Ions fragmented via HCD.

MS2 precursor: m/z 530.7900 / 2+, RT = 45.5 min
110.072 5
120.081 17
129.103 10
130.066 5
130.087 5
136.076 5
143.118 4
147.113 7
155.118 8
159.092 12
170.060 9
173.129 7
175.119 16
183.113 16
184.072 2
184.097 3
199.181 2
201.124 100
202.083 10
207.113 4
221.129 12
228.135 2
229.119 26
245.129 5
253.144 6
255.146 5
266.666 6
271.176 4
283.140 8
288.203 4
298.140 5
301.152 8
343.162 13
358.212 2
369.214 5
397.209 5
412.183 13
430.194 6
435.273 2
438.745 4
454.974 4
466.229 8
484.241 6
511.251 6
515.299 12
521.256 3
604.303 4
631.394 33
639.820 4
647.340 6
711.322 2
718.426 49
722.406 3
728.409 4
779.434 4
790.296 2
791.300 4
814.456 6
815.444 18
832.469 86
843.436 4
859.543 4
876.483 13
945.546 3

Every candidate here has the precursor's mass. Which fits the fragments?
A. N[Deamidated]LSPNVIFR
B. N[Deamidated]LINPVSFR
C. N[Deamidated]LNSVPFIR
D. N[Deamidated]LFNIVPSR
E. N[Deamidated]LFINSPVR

Option: C; peptide: N[Deamidated]LNSVPFIR. Matches (b and y ions) = 5 for A, 4 for B, 11 for C, 4 for D and 4 for E.

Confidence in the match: 99%
Matched peaks: 120.081 [immonium F], 175.119 [y1], 184.072 [internal NS-H2O], 201.124 [a2], 202.083 [internal NS], 228.135 [internal LN], 229.119 [b2], 245.129 [internal PF], 266.666 [y4²⁺], 271.176 [y2-NH3], 283.140 [internal NSV-H2O], 288.203 [y2], 301.152 [internal NSV], 343.162 [b3], 358.212 [internal PFI], 412.183 [b4-H2O], 430.194 [b4], 435.273 [y3], 511.251 [b5-H2O], 515.299 [y4-NH3], 631.394 [y5], 718.426 [y6], 814.456 [y7-H2O], 815.444 [y7-NH3], 832.469 [y7], 945.546 [y8]